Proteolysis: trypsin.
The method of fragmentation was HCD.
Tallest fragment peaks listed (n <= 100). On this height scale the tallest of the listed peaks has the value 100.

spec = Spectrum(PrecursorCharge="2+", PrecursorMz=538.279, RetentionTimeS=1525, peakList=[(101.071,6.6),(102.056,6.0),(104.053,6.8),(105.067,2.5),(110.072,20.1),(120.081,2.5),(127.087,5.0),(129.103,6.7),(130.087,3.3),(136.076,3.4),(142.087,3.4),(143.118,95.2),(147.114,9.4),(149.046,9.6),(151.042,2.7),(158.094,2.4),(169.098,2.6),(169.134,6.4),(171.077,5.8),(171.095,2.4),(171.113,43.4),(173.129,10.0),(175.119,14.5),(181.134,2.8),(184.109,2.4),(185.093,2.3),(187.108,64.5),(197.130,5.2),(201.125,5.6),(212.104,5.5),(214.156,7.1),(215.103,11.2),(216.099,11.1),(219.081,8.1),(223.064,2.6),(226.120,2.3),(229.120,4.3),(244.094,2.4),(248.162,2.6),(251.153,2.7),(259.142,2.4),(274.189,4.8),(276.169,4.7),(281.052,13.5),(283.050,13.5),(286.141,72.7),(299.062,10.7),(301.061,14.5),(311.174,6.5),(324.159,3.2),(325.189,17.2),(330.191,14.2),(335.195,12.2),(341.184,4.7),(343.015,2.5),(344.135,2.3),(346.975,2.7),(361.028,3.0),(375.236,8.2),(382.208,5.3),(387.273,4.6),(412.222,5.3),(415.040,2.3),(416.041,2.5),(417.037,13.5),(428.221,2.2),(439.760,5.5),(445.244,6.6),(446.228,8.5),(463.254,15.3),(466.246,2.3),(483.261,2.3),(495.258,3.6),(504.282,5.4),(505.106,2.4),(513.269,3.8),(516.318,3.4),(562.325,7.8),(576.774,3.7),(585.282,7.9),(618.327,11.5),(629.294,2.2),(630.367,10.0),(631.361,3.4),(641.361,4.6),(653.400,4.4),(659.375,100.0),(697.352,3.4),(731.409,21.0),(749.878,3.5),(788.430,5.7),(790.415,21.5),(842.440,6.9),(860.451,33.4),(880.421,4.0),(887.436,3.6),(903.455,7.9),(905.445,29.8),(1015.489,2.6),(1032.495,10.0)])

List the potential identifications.
GLDMPVQSTK
P(correct): 99%

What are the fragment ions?
imm Q (101.071), imm M (104.053), y1-H2O (129.103), y1-NH3 (130.087), a2 (143.118), y1 (147.114), internal-PV-CO (169.134), b2 (171.113), internal-PV (197.130), internal-LD-CO (201.125), internal-QS (216.099), internal-LD (229.120), y2 (248.162), b3 (286.141), internal-PVQ (325.189), y6²⁺ (330.191), y3 (335.195), internal-PVQS (412.222), y4-H2O (445.244), y4-NH3 (446.228), y4 (463.254), internal-PVQST (513.269), y5 (562.325), y6-H2O (641.361), y6 (659.375), y7 (790.415), y8-H2O (887.436), y8 (905.445)
Apparently also in the isolation window: DVETNELVR/2 at m/z 537.78, with y1 (175.119), b2 (215.103), y2 (274.189), y3 (387.273), y4 (516.318), y6 (731.409), y7 (860.451)